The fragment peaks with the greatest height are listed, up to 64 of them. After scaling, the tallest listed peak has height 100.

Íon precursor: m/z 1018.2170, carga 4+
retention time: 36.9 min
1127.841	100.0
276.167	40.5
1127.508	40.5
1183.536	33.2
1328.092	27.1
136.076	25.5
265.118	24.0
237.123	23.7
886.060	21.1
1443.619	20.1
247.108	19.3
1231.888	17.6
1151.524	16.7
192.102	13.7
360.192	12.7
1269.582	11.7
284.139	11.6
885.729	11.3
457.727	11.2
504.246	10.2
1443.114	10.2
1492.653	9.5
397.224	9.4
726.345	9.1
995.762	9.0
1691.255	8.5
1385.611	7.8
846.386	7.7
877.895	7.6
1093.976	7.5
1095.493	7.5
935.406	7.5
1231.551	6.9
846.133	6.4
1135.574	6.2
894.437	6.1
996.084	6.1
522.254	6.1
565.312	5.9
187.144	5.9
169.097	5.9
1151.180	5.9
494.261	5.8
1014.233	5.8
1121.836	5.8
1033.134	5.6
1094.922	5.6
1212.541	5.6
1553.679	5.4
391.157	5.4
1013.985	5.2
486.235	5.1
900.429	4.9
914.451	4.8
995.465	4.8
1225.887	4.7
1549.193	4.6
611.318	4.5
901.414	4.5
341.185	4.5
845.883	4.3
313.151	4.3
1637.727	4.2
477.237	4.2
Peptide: YTLGSPAPWLVDDPENKTTDDTTYMQTDFYGRDTR - good, 90%
Modified residues: none | Bonds covered: 16 of 34 | Protein match: DUF4340 domain-containing protein (Amuc_0006, B2UL64) | Organism: Akkermansia muciniphila | Residues whose order the peaks leave open: Y1-T2, P8-W9, P14-K17, T18-D20, T22-D28, F29-D33, T34-R35
Matched peaks: 136.08: immonium Y, 169.10: internal-PA, 237.12: a2, 247.11: b2-H2O, 265.12: b2, 276.17: y2, 284.14: internal-PW, 313.15: internal-GSPA, 360.19: b3-H2O, 397.22: internal-PWL, 457.73: y7++, 494.26: a5, 504.25: b5-H2O, 522.25: b5, 565.31: internal-PAPWL, 611.32: internal-PWLVD, 726.35: internal-PWLVDD, 877.90: y14++, 885.73: y22+++, 886.06: y22+++ M+1, 914.45: y7, 935.41: y15++, 1033.13: y26+++, 1093.98: y18++, 1127.51: y28+++, 1127.84: y28+++ M+1, 1151.18: y29+++, 1151.52: y29+++ M+1, 1183.54: y30+++, 1212.54: y31+++, 1231.55: y32+++, 1231.89: y32+++ M+1, 1328.09: y22++, 1385.61: y23++, 1443.11: y24++, 1443.62: y24++ M+1, 1492.65: y25++, 1549.19: y26++

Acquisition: This sample is of Akkermansia muciniphila ATCC BAA-835 origin. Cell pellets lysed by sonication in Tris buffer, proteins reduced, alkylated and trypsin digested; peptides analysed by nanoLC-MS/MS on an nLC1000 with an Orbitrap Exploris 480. The sample: strain: MucT (ATCC BAA-835); material: cells; medium: basal medium; treatment: vehicle control; time: 12 h. The protease here was trypsin. Setup: Orbitrap Exploris 480, HCD.